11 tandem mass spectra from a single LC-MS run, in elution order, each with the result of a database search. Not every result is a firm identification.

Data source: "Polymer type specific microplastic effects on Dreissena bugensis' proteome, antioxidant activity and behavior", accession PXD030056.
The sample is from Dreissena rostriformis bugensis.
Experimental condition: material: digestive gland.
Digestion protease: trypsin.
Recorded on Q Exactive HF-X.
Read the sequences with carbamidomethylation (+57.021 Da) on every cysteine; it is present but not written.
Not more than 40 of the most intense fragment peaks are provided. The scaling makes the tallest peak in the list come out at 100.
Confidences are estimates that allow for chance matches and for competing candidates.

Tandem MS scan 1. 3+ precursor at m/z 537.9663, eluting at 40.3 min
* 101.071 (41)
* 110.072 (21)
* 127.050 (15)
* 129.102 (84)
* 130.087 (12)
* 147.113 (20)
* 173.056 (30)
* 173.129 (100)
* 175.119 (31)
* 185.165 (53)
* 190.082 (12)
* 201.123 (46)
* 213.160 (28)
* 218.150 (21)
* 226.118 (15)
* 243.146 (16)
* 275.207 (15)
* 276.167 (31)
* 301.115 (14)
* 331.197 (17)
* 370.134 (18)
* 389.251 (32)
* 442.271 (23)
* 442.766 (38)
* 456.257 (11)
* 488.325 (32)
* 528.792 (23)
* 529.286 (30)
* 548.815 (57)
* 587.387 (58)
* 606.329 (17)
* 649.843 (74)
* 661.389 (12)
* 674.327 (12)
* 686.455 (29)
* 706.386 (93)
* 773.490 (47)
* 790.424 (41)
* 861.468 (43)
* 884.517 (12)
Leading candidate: TVISDGKGPPRVETR [confident]
Molecular formula: C68H118N22O23 | Intensity explained: 36% | Stretches of unproven order: T1-V2, G6-K7, G8-E13
Assigned peaks: 173.129 (a2) | 175.119 (y1) | 201.123 (b2) | 243.146 (int(GKG)) | 276.167 (y2) | 456.257 (y8^2) | 548.815 (y10^2) | 606.329 (y11^2) | 649.843 (y12^2) | 706.386 (y13^2)

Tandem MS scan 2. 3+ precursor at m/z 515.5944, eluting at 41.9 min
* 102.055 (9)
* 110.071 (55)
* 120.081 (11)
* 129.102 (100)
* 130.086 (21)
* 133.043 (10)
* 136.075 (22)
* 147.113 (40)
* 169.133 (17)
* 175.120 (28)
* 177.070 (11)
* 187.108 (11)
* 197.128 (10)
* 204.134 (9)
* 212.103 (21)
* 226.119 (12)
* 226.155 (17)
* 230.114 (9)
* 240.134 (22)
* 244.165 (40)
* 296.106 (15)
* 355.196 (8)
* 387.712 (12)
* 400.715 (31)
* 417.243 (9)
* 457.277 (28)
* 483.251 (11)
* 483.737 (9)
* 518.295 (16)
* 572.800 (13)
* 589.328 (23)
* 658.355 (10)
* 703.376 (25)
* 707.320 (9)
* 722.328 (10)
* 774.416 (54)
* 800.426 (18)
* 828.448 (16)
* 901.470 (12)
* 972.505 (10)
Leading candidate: M[Oxidation]GPVTAASDNKPNVK [probable]
Molecular formula: C64H109N19O23S | Intensity explained: 29% | Stretches of unproven order: M1-V4, T5-A6, S8-K11, P12-V14
Assigned peaks: 129.102 (y1-18) | 130.086 (y1-17) | 147.113 (y1) | 177.070 (a2) | 457.277 (y4) | 572.800 (y11^2) | 901.470 (y8) | 972.505 (y9)

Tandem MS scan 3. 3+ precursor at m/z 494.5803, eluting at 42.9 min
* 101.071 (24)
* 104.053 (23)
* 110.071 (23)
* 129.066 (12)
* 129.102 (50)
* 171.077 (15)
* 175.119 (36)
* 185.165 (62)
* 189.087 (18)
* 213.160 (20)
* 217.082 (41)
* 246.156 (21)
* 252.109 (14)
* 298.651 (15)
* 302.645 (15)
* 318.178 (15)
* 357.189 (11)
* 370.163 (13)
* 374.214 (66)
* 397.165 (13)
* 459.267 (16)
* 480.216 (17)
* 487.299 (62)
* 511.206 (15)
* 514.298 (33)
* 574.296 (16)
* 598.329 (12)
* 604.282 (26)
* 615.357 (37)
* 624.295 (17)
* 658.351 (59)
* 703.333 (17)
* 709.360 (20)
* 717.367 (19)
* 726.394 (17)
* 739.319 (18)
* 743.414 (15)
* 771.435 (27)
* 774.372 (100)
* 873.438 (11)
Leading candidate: MQHNLDQQIQAR [confident]
Molecular formula: C60H100N22O20S | Intensity explained: 41% | Stretches of unproven order: M1-H3
Assigned peaks: 101.071 (imm(Q)) | 104.053 (imm(M)) | 110.071 (imm(H)) | 175.119 (y1) | 246.156 (y2) | 357.189 (y3-17) | 370.163 (b6^2) | 374.214 (y3) | 397.165 (b3) | 480.216 (int(HNLD)) | 487.299 (y4) | 511.206 (b4) | 598.329 (y5-17) | 615.357 (y5) | 624.295 (b5) | 726.394 (y6-17) | 739.319 (b6) | 743.414 (y6)
Probably co-isolated: LVAEDVQGR, 2+, precursor 493.77. Ions: 213.160 (b2) | 459.267 (y4) | 574.296 (y5) | 703.333 (y6) | 774.372 (y7) | 873.438 (y8)

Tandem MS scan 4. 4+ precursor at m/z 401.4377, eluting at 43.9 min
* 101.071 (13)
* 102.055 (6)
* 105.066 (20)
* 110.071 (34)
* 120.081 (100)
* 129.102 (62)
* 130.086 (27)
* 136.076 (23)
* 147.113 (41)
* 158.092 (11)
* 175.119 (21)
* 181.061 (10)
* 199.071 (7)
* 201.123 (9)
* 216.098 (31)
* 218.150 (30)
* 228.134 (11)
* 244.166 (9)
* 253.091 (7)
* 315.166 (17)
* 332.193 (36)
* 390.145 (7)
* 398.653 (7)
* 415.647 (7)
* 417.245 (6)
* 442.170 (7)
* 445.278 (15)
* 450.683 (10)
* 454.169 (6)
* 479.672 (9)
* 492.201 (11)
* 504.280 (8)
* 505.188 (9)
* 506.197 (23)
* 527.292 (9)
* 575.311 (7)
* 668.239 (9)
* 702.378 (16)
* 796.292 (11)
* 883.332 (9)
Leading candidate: SQYDHHDQFLNAK [confident]
Molecular formula: C70H99N21O23 | Intensity explained: 71% | Stretches of unproven order: S1-Q2, Y3-D7
Assigned peaks: 101.071 (imm(Q)) | 110.071 (imm(H)) | 120.081 (imm(F)) | 129.102 (y1-18) | 130.086 (y1-17) | 136.076 (imm(Y)) | 147.113 (y1) | 199.071 (b2-17) | 201.123 (y2-17) | 216.098 (b2) | 218.150 (y2) | 228.134 (int(LN)) | 253.091 (int(DH)) | 315.166 (y3-17) | 332.193 (y3) | 442.170 (b7^2) | 445.278 (y4) | 506.197 (b8^2) | 883.332 (b7)

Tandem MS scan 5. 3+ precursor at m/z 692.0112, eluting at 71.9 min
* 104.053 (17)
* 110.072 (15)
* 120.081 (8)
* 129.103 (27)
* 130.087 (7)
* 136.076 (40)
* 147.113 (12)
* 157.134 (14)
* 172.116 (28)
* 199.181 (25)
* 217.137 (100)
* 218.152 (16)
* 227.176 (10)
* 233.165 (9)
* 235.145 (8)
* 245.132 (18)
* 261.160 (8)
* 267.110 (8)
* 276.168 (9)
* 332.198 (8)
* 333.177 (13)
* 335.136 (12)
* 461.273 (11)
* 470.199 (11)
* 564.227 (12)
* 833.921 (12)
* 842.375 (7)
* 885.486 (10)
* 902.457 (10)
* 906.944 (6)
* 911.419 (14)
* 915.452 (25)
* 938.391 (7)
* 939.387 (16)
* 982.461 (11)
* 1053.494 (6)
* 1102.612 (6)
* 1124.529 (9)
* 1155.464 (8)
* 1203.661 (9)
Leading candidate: MIYGNYETGKDDLIKDAK [probable]
Molecular formula: C91H144N22O31S | Intensity explained: 61% | Stretches of unproven order: M1-I2, G4-E7, G9-I14
Assigned peaks: 104.053 (imm(M)) | 129.103 (y1-18) | 130.087 (y1-17) | 136.076 (imm(Y)) | 147.113 (y1) | 199.181 (int(LI-28)) | 217.137 (a2) | 218.152 (y2) | 227.176 (int(LI)) | 245.132 (b2) | 333.177 (y3) | 335.136 (int(YGN)) | 461.273 (y4) | 833.921 (y15^2) | 906.944 (y16-17^2) | 915.452 (y16^2) | 1102.612 (y10) | 1203.661 (y11)

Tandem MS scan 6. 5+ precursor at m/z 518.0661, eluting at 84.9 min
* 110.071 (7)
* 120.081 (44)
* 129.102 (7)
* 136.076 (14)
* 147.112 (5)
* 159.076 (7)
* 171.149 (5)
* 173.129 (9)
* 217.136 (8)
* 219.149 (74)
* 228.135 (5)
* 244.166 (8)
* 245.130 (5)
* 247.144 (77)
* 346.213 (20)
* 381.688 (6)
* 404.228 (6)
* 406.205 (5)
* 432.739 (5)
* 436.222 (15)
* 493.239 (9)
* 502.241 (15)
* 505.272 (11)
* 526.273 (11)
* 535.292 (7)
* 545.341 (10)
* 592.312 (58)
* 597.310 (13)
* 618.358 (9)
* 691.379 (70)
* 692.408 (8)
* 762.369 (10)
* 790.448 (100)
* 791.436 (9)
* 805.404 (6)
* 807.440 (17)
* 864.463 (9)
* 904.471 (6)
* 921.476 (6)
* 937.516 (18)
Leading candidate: HKDMHIPGSPFQFTVGPIAGGGAHK [probable]
Molecular formula: C117H176N34O31S | Intensity explained: 23% | Stretches of unproven order: H1-I6, P7-S9, P10-V15, P17-I18, G20-H24
Assigned peaks: 110.071 (imm(H)) | 120.081 (imm(F)) | 129.102 (y1-18) | 147.112 (y1) | 381.688 (b6^2) | 404.228 (y9^2) | 432.739 (y10^2) | 493.239 (b9-18^2) | 502.241 (b9^2) | 526.273 (y6) | 597.310 (y7) | 762.369 (b6) | 807.440 (y9) | 864.463 (y10) | 904.471 (y19-17^2)
Probably co-isolated: VFVVGVGMTK, 2+, precursor 518.80. Ions: 247.144 (b2) | 346.213 (b3) | 436.222 (y4) | 535.292 (y5) | 592.312 (y6) | 691.379 (y7) | 790.448 (y8) | 937.516 (y9)

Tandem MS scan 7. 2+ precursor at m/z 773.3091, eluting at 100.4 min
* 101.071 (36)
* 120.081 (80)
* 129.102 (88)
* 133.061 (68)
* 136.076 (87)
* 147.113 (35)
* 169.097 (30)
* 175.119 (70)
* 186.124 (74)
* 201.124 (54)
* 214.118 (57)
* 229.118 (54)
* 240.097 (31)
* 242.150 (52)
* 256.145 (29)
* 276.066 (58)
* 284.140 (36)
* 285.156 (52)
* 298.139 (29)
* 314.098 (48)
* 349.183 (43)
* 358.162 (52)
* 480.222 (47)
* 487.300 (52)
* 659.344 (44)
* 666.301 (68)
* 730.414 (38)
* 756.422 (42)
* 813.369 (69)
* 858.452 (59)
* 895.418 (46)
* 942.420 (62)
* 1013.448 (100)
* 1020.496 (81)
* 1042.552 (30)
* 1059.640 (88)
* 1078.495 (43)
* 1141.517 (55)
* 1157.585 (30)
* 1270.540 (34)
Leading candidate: DCEQAEFWMSSR [confident]
Molecular formula: C64H92N18O23S2 | Intensity explained: 34% | Stretches of unproven order: D1-C2
Assigned peaks: 101.071 (imm(Q)) | 120.081 (imm(F)) | 175.119 (y1) | 276.066 (b2) | 349.183 (y3) | 480.222 (y4) | 666.301 (y5) | 813.369 (y6) | 942.420 (y7) | 1013.448 (y8) | 1141.517 (y9) | 1270.540 (y10)

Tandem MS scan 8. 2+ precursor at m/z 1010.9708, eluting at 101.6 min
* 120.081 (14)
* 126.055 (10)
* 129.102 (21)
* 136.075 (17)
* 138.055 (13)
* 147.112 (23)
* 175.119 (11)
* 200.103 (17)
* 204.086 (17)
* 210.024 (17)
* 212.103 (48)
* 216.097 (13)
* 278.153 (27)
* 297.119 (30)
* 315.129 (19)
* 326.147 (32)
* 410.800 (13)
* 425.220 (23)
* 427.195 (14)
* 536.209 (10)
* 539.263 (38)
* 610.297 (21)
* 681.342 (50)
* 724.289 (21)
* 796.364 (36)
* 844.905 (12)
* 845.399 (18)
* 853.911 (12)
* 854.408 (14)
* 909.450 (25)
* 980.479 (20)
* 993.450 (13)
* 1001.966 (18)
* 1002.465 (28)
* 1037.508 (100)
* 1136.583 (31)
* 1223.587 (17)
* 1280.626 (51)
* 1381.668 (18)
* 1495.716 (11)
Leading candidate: QADPNNTGSVGALDAANFMK [confident]
Molecular formula: C84H133N25O31S | Intensity explained: 85% | Stretches of unproven order: Q1-A2, P4-N5, G8-S9
Assigned peaks: 120.081 (imm(F)) | 129.102 (y1-18) | 147.112 (y1) | 200.103 (b2) | 212.103 (int(PN)) | 216.097 (int(NT)) | 278.153 (y2) | 297.119 (b3-18) | 315.129 (b3) | 326.147 (int(PNN)) | 425.220 (y3) | 427.195 (int(PNNT)) | 539.263 (y4) | 610.297 (y5) | 681.342 (y6) | 724.289 (b7-17) | 796.364 (y7) | 844.905 (y17-18^2) | 845.399 (y17-17^2) | 853.911 (y17^2) | 854.408 (y17^2 13C) | 909.450 (y8) | 980.479 (y9) | 1001.966 (precursor-18^2) | 1002.465 (precursor-17^2) | 1037.508 (y10) | 1136.583 (y11) | 1280.626 (y13) | 1381.668 (y14) | 1495.716 (y15)

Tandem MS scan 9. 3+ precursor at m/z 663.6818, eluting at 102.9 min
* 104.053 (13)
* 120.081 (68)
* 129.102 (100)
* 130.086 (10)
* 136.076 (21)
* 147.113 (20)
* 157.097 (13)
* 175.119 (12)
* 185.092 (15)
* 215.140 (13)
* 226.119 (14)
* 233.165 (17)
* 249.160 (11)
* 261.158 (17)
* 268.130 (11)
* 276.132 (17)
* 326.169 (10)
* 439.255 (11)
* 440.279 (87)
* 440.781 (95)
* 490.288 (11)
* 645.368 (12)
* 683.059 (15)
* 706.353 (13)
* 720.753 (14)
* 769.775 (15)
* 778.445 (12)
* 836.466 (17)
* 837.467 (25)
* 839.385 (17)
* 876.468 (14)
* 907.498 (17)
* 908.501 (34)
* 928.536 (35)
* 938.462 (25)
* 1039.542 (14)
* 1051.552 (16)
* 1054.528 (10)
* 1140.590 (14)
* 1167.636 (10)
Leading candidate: M[Oxidation]CNDVIALKPDLIITEK [possible]
Assigned peaks: 104.053 (imm(M)) | 129.102 (y1-18) | 130.086 (y1-17) | 147.113 (y1) | 490.288 (y4) | 928.536 (y8)

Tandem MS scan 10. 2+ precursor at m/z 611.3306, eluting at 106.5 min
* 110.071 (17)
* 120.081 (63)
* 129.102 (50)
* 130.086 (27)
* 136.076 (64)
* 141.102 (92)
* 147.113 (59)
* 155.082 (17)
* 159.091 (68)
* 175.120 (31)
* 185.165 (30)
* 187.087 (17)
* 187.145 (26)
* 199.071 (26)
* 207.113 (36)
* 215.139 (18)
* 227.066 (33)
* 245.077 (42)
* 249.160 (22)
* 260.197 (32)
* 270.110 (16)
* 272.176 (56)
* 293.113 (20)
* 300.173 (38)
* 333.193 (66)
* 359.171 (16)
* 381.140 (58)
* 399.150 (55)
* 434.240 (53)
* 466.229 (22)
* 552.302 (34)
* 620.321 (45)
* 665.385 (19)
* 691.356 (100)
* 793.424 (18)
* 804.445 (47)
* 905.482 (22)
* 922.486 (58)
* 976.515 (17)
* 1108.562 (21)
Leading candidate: IWEQIYELK [confident]
Molecular formula: C59H88N12O16 | Intensity explained: 38% | Stretches of unproven order: E3-Q4, Y6-E7
Assigned peaks: 129.102 (y1-18) | 130.086 (y1-17) | 136.076 (imm(Y)) | 147.113 (y1) | 159.091 (imm(W)) | 260.197 (y2) | 272.176 (a2) | 300.173 (b2) | 333.193 (y5^2) | 552.302 (y4) | 665.385 (y5) | 922.486 (y7) | 1108.562 (y8)

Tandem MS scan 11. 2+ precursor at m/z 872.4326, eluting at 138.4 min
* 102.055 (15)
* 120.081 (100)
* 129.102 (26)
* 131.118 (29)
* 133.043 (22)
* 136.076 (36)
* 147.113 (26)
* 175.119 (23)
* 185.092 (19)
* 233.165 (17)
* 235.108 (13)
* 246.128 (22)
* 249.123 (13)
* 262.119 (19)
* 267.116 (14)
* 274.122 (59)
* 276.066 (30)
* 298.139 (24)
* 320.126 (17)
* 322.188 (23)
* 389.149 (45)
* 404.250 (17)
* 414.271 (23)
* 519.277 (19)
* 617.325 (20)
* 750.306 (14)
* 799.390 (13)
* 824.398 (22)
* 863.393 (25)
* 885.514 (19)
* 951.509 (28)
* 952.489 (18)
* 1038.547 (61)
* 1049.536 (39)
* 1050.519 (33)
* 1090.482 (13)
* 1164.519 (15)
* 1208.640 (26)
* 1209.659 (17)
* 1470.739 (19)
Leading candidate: LCDFGISGYLVDSVAK [confident]
Molecular formula: C78H122N18O25S | Intensity explained: 53% | Stretches of unproven order: L1-C2, G5-I6, G8-V11, S13-A15
Assigned peaks: 120.081 (imm(F)) | 129.102 (y1-18) | 133.043 (imm(C(cam))) | 136.076 (imm(Y)) | 147.113 (y1) | 246.128 (a2) | 274.122 (b2) | 276.066 (int(CD)) | 320.126 (int(DFG)) | 389.149 (b3) | 404.250 (y4) | 519.277 (y5) | 951.509 (y9) | 1038.547 (y10) | 1208.640 (y12) | 1470.739 (y14)